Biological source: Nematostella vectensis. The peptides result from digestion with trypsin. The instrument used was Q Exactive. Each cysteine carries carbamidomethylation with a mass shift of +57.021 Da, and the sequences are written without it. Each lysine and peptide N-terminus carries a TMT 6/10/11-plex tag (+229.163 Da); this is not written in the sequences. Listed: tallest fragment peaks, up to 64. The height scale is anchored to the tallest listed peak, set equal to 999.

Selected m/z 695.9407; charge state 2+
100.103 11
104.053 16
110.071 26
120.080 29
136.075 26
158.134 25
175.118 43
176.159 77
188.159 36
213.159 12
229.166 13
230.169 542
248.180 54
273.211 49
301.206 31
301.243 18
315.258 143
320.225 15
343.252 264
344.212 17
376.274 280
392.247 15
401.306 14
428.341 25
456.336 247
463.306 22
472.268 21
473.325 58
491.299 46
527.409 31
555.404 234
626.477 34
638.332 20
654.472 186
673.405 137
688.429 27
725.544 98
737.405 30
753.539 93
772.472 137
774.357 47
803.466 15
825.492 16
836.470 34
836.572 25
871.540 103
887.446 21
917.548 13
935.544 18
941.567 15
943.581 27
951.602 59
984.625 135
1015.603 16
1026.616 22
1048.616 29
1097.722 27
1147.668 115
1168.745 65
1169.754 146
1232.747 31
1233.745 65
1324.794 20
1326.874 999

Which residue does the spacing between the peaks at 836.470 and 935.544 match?
For a gap of 99.074, the match is valine (V), with residue mass 99.068.

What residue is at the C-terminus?
K, lysine.

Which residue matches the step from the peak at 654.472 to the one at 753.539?
A residue mass of 99.068, that of valine (V), matches the observed gap of 99.067.

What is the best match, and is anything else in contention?
ILVVVM(+15.99)DK (confidence 99%)

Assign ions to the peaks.
376.274 [y1 +K] | 491.299 [y2 +D] | 638.332 [y3 +M(+15.99)] | 737.405 [y4 +V] | 836.470 [y5 +V] | 935.544 [y6 +V] | 1048.616 [y7 +L] | 343.252 [b1 +I] | 456.336 [b2 +L] | 555.404 [b3 +V] | 654.472 [b4 +V] | 753.539 [b5 +V] | 1015.603 [b7 +M(+15.99)D] | 673.405 [y4-CH4SO] | 772.472 [y5-CH4SO] | 871.540 [y6-CH4SO] | 984.625 [y7-CH4SO] | 836.572 [b6-CH4SO] | 951.602 [b7-CH4SO] | 315.258 [a1] | 428.341 [a2] | 527.409 [a3] | 626.477 [a4] | 725.544 [a5] | 104.053 [Imm-M] | 230.169 [intact tag]